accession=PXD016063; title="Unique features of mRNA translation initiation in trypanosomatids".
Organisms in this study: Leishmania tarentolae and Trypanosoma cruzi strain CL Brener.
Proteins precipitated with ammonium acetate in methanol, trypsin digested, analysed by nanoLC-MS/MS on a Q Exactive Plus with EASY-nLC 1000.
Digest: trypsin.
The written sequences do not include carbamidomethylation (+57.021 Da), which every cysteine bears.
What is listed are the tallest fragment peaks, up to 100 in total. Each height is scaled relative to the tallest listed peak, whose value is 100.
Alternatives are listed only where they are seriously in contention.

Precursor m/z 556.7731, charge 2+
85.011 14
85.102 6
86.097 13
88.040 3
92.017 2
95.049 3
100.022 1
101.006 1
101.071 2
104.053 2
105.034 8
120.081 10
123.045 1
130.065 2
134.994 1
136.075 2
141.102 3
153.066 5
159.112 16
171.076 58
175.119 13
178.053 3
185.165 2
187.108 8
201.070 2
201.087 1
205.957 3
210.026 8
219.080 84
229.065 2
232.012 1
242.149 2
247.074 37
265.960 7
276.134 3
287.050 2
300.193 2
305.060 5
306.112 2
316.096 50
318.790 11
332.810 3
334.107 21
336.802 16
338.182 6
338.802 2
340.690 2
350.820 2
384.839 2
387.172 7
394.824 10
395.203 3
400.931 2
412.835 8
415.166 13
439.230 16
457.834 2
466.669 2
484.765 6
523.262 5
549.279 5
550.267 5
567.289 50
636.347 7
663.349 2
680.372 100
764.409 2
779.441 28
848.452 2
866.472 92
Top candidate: DMSVIQTYR - high, 99%
Elemental formula: C47H77N13O16S
Calculated monoisotopic mass: 1111.5332 Da
Share of listed intensity explained: 70%
Backbone bonds with an ion: 7 of 8
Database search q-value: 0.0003
Observed mass: 1111.532 Da
Fragment ions:
86.097 imm L/I
88.040 a1
101.071 imm Q
104.053 imm M
136.075 imm Y
159.112 internal SV-CO
175.119 y1
187.108 internal SV
219.080 a2
229.065 b2-H2O
242.149 internal IQ
247.074 b2
300.193 internal SVI
306.112 a3
316.096 b3-H2O
334.107 b3
338.182 y2
340.690 y5++
415.166 b4-H2O
439.230 y3
549.279 y4-H2O
550.267 y4-NH3
567.289 y4
663.349 y5-NH3
680.372 y5
779.441 y6
866.472 y7